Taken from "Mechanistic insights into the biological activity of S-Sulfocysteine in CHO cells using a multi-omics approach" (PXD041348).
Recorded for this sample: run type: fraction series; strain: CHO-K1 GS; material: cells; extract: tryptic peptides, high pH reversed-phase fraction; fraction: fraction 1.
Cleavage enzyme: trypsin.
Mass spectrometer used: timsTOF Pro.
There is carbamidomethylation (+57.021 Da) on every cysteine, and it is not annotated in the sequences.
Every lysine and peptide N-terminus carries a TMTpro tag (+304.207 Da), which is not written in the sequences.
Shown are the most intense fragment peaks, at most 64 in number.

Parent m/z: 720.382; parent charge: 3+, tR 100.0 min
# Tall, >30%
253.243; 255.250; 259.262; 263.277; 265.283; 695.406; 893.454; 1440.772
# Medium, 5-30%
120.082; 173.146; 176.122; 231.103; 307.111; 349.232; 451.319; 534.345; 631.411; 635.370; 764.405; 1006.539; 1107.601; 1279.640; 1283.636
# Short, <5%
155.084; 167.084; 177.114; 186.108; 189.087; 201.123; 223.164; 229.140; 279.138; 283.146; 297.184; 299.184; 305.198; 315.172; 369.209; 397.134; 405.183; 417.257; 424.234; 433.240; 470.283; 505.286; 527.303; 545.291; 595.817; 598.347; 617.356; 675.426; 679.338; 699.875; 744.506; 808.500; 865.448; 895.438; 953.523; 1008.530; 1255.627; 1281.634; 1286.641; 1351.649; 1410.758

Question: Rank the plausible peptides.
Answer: TQTEEITEDIPM[Oxidation]K (99%)

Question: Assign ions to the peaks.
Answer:
  451.319 y(1)
  598.347 y(2)
  617.356 b(3)-18
  631.411 y(3)-64
  635.370 b(3)
  695.406 y(3)
  764.405 b(4)
  808.500 y(4)
  893.454 b(5)
  1006.539 b(6)
  1107.601 b(7)
  1351.649 b(9)

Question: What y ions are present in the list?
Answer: y1, y2, y3 and y4.

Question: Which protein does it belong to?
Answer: Isoleucine--tRNA ligase, cytoplasmic (Iars1, G3HP24), residues 1232 to 1244.

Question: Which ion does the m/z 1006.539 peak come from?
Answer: m/z 1006.539 is assigned as b(6), that is, the first 6 residues (TQTEEI), charge 1+.

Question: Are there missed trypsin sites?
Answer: Count: 0.